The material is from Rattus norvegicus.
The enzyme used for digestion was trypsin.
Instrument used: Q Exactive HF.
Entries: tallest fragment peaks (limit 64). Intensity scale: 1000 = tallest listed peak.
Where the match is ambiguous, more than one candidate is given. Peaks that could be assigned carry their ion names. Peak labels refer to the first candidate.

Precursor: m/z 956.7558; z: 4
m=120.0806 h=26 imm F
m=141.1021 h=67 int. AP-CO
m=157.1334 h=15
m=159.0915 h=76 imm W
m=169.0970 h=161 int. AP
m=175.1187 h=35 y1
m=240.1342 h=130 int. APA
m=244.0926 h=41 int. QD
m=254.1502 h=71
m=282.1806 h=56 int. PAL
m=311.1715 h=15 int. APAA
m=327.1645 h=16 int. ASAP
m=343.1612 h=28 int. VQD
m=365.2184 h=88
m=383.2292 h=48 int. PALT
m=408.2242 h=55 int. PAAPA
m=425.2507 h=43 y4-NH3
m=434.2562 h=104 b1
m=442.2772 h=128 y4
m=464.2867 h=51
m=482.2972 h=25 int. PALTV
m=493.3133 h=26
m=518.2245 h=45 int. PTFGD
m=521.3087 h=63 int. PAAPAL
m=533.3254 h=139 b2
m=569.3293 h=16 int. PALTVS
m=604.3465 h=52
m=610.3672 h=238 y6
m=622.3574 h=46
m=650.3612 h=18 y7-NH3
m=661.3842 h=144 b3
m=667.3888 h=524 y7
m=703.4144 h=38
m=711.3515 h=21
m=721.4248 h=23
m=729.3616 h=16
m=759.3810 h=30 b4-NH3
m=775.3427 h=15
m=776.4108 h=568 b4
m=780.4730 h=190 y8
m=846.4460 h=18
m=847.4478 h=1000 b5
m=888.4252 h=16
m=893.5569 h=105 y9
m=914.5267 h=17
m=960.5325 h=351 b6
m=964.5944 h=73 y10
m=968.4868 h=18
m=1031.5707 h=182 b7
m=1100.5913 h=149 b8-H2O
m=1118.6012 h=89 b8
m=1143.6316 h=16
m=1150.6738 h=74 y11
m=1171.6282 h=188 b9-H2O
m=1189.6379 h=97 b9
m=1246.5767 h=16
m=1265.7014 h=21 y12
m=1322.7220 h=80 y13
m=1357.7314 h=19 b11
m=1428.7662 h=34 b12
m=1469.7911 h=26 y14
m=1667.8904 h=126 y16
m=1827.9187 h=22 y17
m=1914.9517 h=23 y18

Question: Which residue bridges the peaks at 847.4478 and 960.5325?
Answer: The difference is 113.0847, which corresponds to leucine or isoleucine (L/I), residue mass 113.0841.

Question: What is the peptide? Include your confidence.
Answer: (tmtpro)-EVQDALASAPAAPALTVSC(cam)PTFGDWALLGPAPGLR, 99%

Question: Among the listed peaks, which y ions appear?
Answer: y1, y4, y6, y7, y8, y9, y10, y11, y12, y13, y14, y16, y17 and y18.

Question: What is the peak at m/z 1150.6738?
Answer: The signal at m/z 1150.6738 is annotated y11: the last 11 residues (WALLGPAPGLR), charge 1+.